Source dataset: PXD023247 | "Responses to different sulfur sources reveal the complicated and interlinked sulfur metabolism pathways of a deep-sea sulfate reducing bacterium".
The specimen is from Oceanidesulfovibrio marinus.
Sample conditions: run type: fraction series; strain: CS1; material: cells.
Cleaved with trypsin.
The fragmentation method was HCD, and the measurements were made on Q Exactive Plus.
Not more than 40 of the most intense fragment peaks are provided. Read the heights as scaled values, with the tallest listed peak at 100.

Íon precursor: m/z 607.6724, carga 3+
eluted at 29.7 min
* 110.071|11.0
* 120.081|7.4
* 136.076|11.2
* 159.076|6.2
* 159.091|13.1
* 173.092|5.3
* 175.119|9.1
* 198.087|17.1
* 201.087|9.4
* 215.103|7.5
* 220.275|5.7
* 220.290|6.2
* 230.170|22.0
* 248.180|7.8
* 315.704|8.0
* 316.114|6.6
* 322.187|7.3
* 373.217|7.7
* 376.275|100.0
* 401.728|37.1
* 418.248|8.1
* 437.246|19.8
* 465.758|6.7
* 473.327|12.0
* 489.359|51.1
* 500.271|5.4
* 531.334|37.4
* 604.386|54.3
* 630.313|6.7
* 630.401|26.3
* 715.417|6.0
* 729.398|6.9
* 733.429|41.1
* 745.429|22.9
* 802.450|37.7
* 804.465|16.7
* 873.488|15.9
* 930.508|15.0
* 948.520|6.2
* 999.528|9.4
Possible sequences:
1. (tmt)-STIVDGAGSAEDIK(tmt) (99%)
Mods: a TMT 6/10/11-plex tag on the N-terminus and a TMT 6/10/11-plex tag on K14 | Chemical formula: C72[13C]8H135N17[15N]2O28 | Mass error: +1.1 ppm | Matched intensity: 75% | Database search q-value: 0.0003 | Species: Oceanidesulfovibrio marinus | Peptide ends: one end was not made by the enzyme | Order not fixed by the main ion series: S1-T2
Ions assigned:
* 110.071|11.0 ?
* 120.081|7.4 ?
* 136.076|11.2 ?
* 159.076|6.2 SA internal
* 159.091|13.1 ?
* 173.092|5.3 AE-CO internal
* 175.119|9.1 ?
* 198.087|17.1 ?
* 201.087|9.4 AE internal
* 215.103|7.5 VD internal
* 220.275|5.7 ?
* 220.290|6.2 ?
* 230.170|22.0 intact tag
* 248.180|7.8 ?
* 315.704|8.0 ?
* 316.114|6.6 AED internal
* 322.187|7.3 ?
* 373.217|7.7 ?
* 376.275|100.0 y1
* 401.728|37.1 ?
* 418.248|8.1 b2
* 437.246|19.8 y6-H2O^2
* 465.758|6.7 y7-H2O^2
* 473.327|12.0 ?
* 489.359|51.1 y2
* 500.271|5.4 ?
* 531.334|37.4 b3
* 604.386|54.3 y3
* 630.313|6.7 ?
* 630.401|26.3 b4
* 715.417|6.0 y4-H2O
* 729.398|6.9 ?
* 733.429|41.1 y4
* 745.429|22.9 b5
* 802.450|37.7 b6
* 804.465|16.7 y5
* 873.488|15.9 b7
* 930.508|15.0 b8
* 948.520|6.2 y7
* 999.528|9.4 b9-H2O